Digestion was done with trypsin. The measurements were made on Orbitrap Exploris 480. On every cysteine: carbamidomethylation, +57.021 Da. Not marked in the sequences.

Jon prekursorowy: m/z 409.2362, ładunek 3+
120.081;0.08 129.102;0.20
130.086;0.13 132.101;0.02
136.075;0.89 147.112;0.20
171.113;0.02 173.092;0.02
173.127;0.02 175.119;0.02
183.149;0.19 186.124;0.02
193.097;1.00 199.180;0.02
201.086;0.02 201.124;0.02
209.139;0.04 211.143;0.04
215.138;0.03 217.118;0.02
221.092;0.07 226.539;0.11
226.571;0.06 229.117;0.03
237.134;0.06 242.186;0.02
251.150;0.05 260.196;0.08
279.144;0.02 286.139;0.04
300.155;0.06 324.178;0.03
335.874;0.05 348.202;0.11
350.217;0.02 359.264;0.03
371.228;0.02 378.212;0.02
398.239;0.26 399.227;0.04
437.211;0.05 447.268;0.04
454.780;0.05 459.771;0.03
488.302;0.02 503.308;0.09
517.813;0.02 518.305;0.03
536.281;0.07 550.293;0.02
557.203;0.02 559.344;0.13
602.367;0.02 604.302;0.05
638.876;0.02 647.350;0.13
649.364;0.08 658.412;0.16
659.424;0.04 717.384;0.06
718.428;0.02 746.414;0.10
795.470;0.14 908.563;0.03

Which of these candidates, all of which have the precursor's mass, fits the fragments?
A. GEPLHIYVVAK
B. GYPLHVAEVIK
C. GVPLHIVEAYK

Option: B; peptide: GYPLHVAEVIK. Matched b and y ion counts: 3 for A, 11 for B and 1 for C.

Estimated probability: 99%
Fragment ions: y1-H2O = 129.102, y1-NH3 = 130.086, Y immonium = 136.075, y1 = 147.112, int VA = 171.113, int AE-CO = 173.092, int PL-CO = 183.149, a2 = 193.097, int AE = 201.086, int EV-CO = 201.124, int HV-CO = 209.139, int PL = 211.143, b2 = 221.092, int EV = 229.117, int HV = 237.134, y2-H2O = 242.186, int LH = 251.150, y2 = 260.196, int VAE = 300.155, y9³⁺ = 335.874, int PLH = 348.202, int LHV = 350.217, y3 = 359.264, y7²⁺ = 398.239, int HVAE = 437.211, int PLHV = 447.268, y8²⁺ = 454.780, y4 = 488.302, y9²⁺ = 503.308, int PLHVA = 518.305, y5 = 559.344, int PLHVAE = 647.350, y6 = 658.412, y7 = 795.470